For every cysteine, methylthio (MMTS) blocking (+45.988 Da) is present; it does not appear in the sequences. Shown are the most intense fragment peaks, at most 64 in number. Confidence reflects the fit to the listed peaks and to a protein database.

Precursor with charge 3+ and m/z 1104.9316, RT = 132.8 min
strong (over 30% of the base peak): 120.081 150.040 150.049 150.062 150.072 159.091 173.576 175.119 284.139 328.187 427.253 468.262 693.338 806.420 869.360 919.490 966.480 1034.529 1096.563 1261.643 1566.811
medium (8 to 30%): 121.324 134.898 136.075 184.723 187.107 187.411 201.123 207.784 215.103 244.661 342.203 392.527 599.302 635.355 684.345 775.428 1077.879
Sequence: DVLVLTPWLAPIIWEGTFNIDILNEQFR (90%)
Molecular formula: C158H238N36O42 | Monoisotopic mass: 3311.7594 Da | Mass error: +4.1 ppm | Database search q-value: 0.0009 | Neutral mass: 3311.773 Da | Stretches of unproven order: D1-V2, L5-E15, G16-F18, N19-I20, N24-F27
Annotation: F immonium (120.08), W immonium (159.09), y1 (175.12), a2 (187.11), b2 (215.10), b3 (328.19), IDI internal (342.20), b4 (427.25), PWLA internal (468.26), y5 (693.34), y6 (806.42), y7 (919.49), y8 (1034.53), y10 (1261.64), y13 (1566.81)

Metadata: Taxon: Mus musculus. Experimental condition: material: lacrimal gland; strain: NOR/LtJ (NOD-derived); health: Sjögren's disease model (dry eye); time: 38 weeks of age; extract: urea lysate, S-Trap tryptic digest. The digesting enzyme was trypsin. Recorded with HCD fragmentation (instrument: Orbitrap Fusion ETD).